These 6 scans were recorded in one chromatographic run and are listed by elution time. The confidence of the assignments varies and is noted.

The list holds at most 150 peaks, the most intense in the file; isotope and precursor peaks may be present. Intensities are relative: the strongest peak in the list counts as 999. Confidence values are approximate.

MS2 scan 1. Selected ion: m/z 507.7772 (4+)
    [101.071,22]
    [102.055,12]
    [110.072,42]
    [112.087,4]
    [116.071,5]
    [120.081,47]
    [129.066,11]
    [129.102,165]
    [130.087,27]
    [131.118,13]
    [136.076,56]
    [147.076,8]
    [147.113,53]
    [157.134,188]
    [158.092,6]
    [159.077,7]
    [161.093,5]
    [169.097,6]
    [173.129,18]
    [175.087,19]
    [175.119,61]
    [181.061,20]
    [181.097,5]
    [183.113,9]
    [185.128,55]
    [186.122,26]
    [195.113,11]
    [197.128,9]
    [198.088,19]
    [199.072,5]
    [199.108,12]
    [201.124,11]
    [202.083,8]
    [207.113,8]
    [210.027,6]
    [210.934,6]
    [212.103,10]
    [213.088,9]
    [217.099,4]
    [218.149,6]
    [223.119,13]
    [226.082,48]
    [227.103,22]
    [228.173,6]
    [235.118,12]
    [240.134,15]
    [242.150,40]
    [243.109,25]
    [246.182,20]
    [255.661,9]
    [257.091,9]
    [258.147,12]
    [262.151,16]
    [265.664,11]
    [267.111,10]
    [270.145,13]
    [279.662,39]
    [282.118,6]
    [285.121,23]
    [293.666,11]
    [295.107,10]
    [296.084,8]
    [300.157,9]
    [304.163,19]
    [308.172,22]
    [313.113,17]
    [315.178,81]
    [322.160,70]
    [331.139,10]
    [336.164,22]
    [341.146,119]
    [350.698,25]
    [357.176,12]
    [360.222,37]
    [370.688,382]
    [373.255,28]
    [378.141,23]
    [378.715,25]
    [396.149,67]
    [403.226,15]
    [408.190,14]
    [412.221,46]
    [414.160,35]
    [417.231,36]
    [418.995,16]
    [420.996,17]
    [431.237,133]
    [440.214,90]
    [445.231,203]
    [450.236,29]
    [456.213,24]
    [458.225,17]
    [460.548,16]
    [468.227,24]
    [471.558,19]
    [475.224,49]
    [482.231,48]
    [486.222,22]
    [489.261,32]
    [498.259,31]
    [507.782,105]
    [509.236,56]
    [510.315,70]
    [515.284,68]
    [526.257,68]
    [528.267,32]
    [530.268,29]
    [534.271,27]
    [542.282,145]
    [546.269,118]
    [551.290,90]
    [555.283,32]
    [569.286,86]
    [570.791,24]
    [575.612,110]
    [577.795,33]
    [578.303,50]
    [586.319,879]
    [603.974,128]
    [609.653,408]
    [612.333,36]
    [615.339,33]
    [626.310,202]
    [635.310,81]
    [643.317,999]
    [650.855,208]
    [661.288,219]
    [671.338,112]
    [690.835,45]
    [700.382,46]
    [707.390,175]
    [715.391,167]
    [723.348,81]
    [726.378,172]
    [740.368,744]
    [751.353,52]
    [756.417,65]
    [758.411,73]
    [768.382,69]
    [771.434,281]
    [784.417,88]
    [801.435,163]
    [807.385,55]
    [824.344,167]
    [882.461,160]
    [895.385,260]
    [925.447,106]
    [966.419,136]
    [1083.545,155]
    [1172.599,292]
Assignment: ALQNSTLKAW[Oxidation]QGKPENVK
Estimated probability: 75%
Other candidates: none in contention
Ion assignments: immonium Q 101.071, immonium E 102.055, y1-H2O+ 129.102, y1-NH3+ 130.087, y1+ 147.113, a2+ 157.134, b2+ 185.128, y2-H2O+ 228.173, y2+ 246.182, y5++ 293.666, int. PEN 341.146, y3+ 360.222, int. GKPE 412.221, int. PENV 440.214, y4+ 489.261, int. KAW[Oxidation]Q 530.268, y9-H2O++ 542.282, y9++ 551.290, y5-NH3+ 569.286, y10-H2O++ 577.795, y10-NH3++ 578.303, y5+ 586.319, y16+++ 615.339, y11++ 650.855, y12++ 707.390, y7+ 771.434, y14++ 801.435, y8-NH3+ 882.461, y9-H2O+ 1083.545, y10+ 1172.599

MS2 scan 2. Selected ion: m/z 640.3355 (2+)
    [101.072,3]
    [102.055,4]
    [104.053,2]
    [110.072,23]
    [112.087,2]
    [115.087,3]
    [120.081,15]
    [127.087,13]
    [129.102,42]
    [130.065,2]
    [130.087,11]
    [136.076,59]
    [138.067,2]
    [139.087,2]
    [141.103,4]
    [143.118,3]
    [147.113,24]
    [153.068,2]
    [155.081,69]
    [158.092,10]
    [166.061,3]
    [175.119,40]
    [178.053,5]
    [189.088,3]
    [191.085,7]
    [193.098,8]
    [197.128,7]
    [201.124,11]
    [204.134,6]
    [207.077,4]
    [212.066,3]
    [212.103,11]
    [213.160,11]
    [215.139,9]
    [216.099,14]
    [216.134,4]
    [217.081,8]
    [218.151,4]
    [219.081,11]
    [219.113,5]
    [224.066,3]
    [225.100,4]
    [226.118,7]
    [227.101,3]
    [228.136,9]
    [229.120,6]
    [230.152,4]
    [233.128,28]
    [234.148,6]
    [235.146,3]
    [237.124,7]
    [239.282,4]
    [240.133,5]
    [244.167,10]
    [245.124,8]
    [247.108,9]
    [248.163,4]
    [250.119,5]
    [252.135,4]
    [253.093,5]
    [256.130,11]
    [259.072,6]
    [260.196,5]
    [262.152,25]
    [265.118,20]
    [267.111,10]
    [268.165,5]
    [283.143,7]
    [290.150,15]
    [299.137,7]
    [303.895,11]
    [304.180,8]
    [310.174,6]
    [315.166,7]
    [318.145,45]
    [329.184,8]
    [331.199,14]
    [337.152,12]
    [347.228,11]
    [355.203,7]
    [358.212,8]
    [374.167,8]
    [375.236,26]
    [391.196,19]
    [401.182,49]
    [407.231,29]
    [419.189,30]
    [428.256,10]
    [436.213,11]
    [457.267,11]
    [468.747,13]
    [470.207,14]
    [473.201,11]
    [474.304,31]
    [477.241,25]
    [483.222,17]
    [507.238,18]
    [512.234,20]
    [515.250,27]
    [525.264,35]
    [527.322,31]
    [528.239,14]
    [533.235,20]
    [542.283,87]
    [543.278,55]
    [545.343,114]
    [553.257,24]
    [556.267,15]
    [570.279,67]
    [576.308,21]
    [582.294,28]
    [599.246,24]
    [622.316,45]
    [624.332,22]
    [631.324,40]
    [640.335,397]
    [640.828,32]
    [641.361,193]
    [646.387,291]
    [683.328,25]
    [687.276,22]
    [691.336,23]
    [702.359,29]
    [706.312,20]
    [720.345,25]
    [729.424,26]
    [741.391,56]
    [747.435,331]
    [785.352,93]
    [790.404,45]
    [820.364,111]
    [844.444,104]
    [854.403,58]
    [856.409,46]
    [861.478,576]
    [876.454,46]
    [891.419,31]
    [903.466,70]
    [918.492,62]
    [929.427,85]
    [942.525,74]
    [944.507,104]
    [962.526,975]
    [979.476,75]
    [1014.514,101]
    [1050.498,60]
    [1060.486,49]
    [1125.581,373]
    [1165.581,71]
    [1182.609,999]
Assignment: PGYTNTTAVISR
Estimated probability: 99%
Other candidates: none in contention
Ion assignments: immonium R-NH3 112.087, a2+ 127.087, immonium Y 136.076, b2+ 155.081, y1-NH3+ 158.092, y1+ 175.119, int. IS 201.124, int. VI 213.160, int. TN 216.099, int. YT-CO 237.124, y2-NH3+ 245.124, int. YT-H2O 247.108, y2+ 262.152, int. YT 265.118, a3+ 290.150, b3+ 318.145, y3-NH3+ 358.212, y3+ 375.236, a4+ 391.196, b4-H2O+ 401.182, b4+ 419.189, y4+ 474.304, b5+ 533.235, y5+ 545.343, parent-H2O++ 631.324, parent++ 640.335, y6+ 646.387, y7-H2O+ 729.424, y7+ 747.435, y8-NH3+ 844.444, y8+ 861.478, y9-H2O+ 944.507, y9+ 962.526, y10+ 1125.581, y11-NH3+ 1165.581, y11+ 1182.609

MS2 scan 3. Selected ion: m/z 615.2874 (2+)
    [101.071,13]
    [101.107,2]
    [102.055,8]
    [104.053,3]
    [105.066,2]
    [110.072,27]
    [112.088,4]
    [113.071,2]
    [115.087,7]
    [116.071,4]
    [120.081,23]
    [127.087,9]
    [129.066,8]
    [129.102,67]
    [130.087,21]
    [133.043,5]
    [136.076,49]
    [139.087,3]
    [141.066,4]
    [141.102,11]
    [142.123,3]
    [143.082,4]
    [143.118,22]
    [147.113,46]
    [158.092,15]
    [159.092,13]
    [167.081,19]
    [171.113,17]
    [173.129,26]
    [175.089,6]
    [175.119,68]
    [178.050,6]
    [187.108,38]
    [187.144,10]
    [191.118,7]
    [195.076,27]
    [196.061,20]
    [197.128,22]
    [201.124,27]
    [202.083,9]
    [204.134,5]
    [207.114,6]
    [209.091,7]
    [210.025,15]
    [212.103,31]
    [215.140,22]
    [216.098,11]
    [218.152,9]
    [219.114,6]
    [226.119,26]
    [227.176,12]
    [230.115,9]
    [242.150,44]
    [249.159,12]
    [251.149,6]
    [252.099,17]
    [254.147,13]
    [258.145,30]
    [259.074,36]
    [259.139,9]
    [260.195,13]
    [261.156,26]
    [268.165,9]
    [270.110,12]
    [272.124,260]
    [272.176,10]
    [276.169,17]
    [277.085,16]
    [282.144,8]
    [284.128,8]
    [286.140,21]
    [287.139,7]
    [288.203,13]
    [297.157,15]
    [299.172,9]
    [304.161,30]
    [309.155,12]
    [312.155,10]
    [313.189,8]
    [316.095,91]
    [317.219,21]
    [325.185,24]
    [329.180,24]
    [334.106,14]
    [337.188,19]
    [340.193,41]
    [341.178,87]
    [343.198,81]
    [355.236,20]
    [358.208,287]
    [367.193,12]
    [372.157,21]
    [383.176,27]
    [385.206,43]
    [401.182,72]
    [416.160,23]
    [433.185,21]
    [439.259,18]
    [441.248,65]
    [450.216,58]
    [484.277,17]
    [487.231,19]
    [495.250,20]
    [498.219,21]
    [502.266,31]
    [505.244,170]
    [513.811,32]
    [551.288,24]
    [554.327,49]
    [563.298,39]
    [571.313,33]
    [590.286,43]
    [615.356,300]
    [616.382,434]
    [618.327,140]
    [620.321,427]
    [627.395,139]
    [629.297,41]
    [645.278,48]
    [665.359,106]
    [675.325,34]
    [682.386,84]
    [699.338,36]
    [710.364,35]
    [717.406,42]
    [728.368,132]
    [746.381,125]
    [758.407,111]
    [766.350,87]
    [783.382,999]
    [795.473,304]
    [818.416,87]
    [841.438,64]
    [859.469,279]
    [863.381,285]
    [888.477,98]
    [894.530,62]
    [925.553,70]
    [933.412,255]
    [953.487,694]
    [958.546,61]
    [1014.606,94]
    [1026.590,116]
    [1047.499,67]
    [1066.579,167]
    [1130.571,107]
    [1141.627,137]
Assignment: EM[Oxidation]GIYGLC[Propionamide]TR
Estimated probability: 90%
Other candidates: none in contention
Ion assignments: a1+ 102.055, immonium M 104.053, immonium R-NH3 112.088, immonium Y 136.076, y1-NH3+ 158.092, y1+ 175.119, b2-H2O+ 259.074, y2-NH3+ 259.139, b3-CH4SO+ 270.110, y2+ 276.169, b2+ 277.085, b3-H2O+ 316.095, b3+ 334.106, y3-NH3+ 433.185, y3+ 450.216, y4+ 563.298, y5+ 620.321, y6-NH3+ 766.350, y6+ 783.382, y8+ 953.487

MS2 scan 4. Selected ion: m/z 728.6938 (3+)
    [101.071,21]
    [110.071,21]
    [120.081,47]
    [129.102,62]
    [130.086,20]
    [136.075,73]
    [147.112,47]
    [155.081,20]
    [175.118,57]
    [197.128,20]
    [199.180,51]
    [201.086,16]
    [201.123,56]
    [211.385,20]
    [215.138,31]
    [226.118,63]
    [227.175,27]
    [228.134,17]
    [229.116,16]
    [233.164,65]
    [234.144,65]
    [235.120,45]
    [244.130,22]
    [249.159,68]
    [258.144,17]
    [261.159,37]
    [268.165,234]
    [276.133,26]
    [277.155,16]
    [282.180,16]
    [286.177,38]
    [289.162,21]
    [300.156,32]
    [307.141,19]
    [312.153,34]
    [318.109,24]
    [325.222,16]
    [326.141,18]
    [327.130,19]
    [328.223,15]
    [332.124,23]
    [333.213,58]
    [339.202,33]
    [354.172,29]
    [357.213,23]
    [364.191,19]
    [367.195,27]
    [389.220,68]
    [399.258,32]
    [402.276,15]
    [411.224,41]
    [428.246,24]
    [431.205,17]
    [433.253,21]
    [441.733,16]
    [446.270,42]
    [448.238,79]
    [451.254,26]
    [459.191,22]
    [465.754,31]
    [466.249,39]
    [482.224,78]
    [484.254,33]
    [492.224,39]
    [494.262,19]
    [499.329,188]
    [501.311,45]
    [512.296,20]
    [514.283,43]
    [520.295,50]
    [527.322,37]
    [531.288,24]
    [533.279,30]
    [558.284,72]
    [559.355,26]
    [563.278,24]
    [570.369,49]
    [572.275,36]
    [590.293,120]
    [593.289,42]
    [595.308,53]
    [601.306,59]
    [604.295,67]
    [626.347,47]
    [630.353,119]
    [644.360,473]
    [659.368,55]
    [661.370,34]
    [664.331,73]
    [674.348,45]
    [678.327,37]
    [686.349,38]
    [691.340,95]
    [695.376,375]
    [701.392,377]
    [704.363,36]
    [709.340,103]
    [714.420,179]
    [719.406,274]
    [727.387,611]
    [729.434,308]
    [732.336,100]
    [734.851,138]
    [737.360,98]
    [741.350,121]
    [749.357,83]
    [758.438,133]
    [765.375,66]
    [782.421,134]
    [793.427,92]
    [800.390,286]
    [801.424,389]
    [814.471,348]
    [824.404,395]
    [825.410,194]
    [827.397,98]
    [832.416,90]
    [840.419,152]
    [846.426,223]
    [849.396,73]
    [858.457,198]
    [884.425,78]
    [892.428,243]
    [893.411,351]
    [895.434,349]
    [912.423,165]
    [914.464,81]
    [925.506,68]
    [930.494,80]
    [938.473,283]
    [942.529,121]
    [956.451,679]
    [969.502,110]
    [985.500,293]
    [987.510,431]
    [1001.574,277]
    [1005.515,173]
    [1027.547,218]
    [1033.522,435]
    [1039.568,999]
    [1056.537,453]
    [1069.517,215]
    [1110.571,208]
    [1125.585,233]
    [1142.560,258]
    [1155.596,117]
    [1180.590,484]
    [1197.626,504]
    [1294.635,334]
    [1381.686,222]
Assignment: ATLIADMSSNFC[Carbamidomethyl]SK[Methyl]PVDVSK
Estimated probability: 85%
Other candidates: none in contention
Ion assignments: immonium F 120.081, y1-H2O+ 129.102, y1-NH3+ 130.086, y1+ 147.112, b2-H2O+ 155.081, y2+ 234.144, b3-H2O+ 268.165, b3+ 286.177, int. IAD 300.156, int. PVD 312.153, int. ADM 318.109, int. TLI 328.223, y3+ 333.213, b4+ 399.258, int. PVDV 411.224, y8-H2O++ 428.246, y4-NH3+ 431.205, y4+ 448.238, y6-H2O+ 626.347, y6+ 644.360, y12++ 691.340, y13++ 734.851, y14++ 800.390, y15-NH3++ 849.396, y16++ 893.411, y9+ 1033.522, y10+ 1180.590, y11+ 1294.635, y12+ 1381.686

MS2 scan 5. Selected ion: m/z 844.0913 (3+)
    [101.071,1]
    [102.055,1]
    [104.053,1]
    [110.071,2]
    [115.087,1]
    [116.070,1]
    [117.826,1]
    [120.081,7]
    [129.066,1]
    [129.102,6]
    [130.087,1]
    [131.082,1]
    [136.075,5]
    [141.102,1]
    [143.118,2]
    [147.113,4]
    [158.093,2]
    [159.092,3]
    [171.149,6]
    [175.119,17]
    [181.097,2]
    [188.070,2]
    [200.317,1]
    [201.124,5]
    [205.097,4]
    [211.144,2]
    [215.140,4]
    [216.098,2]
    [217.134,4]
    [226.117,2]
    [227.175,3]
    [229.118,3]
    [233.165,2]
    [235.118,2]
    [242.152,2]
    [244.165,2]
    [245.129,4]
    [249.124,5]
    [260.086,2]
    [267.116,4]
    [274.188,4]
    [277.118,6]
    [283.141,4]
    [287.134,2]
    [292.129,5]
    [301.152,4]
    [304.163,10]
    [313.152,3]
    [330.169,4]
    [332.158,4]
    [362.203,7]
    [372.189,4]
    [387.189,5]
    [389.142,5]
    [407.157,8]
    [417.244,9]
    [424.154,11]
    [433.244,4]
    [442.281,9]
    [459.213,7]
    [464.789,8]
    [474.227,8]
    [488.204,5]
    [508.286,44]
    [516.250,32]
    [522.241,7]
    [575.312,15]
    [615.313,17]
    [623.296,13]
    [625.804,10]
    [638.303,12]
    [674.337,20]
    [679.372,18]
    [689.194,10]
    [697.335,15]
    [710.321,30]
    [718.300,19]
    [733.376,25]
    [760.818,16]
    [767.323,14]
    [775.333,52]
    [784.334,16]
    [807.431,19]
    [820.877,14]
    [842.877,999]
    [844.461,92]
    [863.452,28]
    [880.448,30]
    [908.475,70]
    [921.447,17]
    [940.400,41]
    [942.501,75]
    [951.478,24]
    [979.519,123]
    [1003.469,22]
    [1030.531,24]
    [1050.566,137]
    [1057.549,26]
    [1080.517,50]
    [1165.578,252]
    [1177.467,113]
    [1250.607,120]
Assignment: GAVEHQLQ[Deamidated]GTLDVTEAFSAAAASQK
Estimated probability: 45%
Other candidates: GAVEHQ[Deamidated]LQGTLDVTEAFSAAAASQK (confidence 30%); GAVEHQLQGTLDVTEAFSAAAASQK with an M+1 precursor (confidence 5%)
Ion assignments (top candidate): a2+ 101.071, immonium E 102.055, immonium H 110.071, immonium F 120.081, b2+ 129.066, y1-H2O+ 129.102, y1-NH3+ 130.087, y1+ 147.113, y3+ 362.203, y4+ 433.244, y6+ 575.312, b12++ 625.804, y8+ 733.376, y9+ 880.448, b9+ 921.447, y10+ 951.478, y11+ 1080.517, b12+ 1250.607

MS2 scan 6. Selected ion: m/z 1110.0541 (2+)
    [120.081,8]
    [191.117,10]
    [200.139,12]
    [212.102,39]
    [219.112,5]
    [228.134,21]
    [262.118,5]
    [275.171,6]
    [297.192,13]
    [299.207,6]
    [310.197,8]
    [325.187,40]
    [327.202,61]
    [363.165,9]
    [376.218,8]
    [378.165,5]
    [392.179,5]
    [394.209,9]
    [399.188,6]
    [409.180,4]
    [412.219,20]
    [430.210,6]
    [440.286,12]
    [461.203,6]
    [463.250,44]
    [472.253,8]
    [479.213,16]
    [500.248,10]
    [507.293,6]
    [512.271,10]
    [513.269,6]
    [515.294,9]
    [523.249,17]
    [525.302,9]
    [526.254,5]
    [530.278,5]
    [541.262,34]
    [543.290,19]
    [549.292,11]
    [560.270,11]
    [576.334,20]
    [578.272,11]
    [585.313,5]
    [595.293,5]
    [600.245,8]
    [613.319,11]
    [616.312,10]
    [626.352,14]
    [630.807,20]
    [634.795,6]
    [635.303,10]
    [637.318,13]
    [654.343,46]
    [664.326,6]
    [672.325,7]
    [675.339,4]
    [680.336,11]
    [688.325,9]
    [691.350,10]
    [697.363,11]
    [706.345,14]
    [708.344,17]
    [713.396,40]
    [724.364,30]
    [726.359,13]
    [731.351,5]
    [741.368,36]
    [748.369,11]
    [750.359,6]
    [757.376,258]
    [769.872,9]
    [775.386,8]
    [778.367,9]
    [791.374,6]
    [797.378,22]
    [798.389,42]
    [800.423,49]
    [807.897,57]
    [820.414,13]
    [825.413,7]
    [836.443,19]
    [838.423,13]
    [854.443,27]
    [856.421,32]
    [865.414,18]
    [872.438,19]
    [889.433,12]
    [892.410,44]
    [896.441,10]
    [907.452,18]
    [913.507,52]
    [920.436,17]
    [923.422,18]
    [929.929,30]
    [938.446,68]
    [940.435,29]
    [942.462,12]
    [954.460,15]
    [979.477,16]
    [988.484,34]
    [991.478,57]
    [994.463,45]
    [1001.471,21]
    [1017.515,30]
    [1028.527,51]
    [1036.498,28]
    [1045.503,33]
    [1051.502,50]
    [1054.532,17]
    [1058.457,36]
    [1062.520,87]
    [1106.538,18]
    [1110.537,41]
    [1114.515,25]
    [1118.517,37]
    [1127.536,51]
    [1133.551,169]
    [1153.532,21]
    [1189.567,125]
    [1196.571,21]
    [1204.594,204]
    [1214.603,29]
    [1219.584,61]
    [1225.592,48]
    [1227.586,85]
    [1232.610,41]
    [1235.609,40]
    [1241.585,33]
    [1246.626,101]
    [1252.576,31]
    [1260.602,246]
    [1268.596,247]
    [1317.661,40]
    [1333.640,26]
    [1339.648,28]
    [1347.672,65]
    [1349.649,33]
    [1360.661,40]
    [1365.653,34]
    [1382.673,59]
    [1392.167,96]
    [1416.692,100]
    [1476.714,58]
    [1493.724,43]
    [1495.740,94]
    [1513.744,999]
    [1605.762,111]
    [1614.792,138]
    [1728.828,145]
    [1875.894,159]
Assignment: ELAWIEETLAAVNNDSSSLR with an M+1 precursor
Estimated probability: 90%
Other candidates: none in contention
Ion assignments: a4+ 472.253, b4+ 500.248, y10-NH3++ 523.249, y5+ 549.292, b5+ 613.319, y6+ 664.326, b6-H2O+ 724.364, y7+ 778.367, y8+ 892.410, b8-H2O+ 954.460, y18-H2O++ 979.477, y18++ 988.484, y9+ 991.478, y19-NH3++ 1036.498, y10-NH3+ 1045.503, y10+ 1062.520, y11+ 1133.551, y12+ 1246.626, y13+ 1347.672, y14+ 1476.714, y15+ 1605.762

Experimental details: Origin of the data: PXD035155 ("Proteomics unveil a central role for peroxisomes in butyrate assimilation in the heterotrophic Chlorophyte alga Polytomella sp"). organism=Polytomella sp. SAG 198.80. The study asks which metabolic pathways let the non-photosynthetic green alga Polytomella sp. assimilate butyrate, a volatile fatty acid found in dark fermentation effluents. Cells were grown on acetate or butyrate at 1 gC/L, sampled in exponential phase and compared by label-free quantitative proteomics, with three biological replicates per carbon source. Conditions of this sample: strain: SAG 198.80; material: cells; medium: HBP medium with butyrate (1 gC/L); time: exponential growth phase. Proteins were subjected to digestion with trypsin. Note that the instrument was Q Exactive HF.